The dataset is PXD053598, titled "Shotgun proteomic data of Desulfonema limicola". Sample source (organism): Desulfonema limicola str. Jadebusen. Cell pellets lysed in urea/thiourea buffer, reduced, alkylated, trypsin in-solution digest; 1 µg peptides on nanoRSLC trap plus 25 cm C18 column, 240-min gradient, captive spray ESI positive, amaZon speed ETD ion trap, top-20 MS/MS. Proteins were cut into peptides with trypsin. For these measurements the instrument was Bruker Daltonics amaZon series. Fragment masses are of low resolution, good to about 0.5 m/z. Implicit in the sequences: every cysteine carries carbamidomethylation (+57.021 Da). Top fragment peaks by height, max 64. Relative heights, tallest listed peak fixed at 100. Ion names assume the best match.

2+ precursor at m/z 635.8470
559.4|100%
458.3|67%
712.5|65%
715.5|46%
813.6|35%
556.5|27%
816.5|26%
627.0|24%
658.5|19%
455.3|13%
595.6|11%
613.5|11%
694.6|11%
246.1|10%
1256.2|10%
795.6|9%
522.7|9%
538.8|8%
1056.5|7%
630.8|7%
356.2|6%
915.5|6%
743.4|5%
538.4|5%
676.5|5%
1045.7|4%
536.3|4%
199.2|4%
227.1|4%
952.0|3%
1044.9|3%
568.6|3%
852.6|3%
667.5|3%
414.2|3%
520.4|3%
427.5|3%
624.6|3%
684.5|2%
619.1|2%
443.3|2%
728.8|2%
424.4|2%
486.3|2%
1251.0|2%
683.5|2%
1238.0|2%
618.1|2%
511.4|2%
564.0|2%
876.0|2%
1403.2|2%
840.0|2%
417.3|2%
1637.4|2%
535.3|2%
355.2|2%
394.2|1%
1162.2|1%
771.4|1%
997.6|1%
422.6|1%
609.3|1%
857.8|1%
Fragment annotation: 246.1 [y2], 458.3 [y4], 559.4 [y5], 658.5 [y6], 715.5 [y7], 816.5 [y8], 915.5 [y9], 522.7 [y10(2+)], 227.1 [b2], 356.2 [b3], 455.3 [b4], 556.5 [b5], 613.5 [b6], 712.5 [b7], 813.6 [b8], 538.4 [b5-H2O], 595.6 [b6-H2O], 694.6 [b7-H2O], 795.6 [b8-H2O], 199.2 [a2], 427.5 [a4], 684.5 [a7], 627.0 [precursor-H2O(2+)]
Plausible peptides:
1. LLEVTGVTPDAR (99%)
Molecular formula: C55H95N15O19 | Error: -10.6 ppm | Intensity explained: 82% | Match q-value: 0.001 | Species: Desulfonema limicola | Neutral mass: 1269.679 Da